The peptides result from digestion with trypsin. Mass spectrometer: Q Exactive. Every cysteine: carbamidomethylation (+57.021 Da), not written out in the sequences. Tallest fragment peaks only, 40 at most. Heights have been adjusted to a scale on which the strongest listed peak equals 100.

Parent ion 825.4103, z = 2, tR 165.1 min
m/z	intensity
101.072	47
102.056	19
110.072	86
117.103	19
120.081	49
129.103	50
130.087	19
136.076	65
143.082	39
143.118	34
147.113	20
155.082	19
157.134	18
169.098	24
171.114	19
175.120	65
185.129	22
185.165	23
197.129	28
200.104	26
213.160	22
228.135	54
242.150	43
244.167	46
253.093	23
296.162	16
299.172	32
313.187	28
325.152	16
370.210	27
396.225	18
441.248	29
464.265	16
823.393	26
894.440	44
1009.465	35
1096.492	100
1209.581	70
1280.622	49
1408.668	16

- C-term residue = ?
  Arginine, written R.

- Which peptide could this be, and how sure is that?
  1) AAVQALSDATEEFAAR (high)

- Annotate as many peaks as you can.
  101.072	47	imm Q
102.056	19	imm E
110.072	86	unassigned
117.103	19	unassigned
120.081	49	imm F
129.103	50	unassigned
130.087	19	unassigned
136.076	65	unassigned
143.082	39	b2
143.118	34	int AV-CO
147.113	20	unassigned
155.082	19	unassigned
157.134	18	int AL-CO
169.098	24	unassigned
171.114	19	int AV
175.120	65	y1
185.129	22	int AL
185.165	23	unassigned
197.129	28	unassigned
200.104	26	int QA
213.160	22	unassigned
228.135	54	int VQ
242.150	43	b3
244.167	46	unassigned
253.093	23	unassigned
296.162	16	unassigned
299.172	32	int AVQ
313.187	28	int QAL
325.152	16	unassigned
370.210	27	b4
396.225	18	unassigned
441.248	29	b5
464.265	16	y4
823.393	26	y7
894.440	44	y8
1009.465	35	y9
1096.492	100	y10
1209.581	70	y11
1280.622	49	y12
1408.668	16	y13

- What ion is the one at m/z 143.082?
  The ion at m/z 143.082 is b2, corresponding to the first 2 residues (AA), charge 1+.

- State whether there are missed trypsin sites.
  Zero missed sites.

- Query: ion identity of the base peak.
  The ion y10 gives the peak at m/z 1096.492; it corresponds to the last 10 residues (SDATEEFAAR), charge 1+.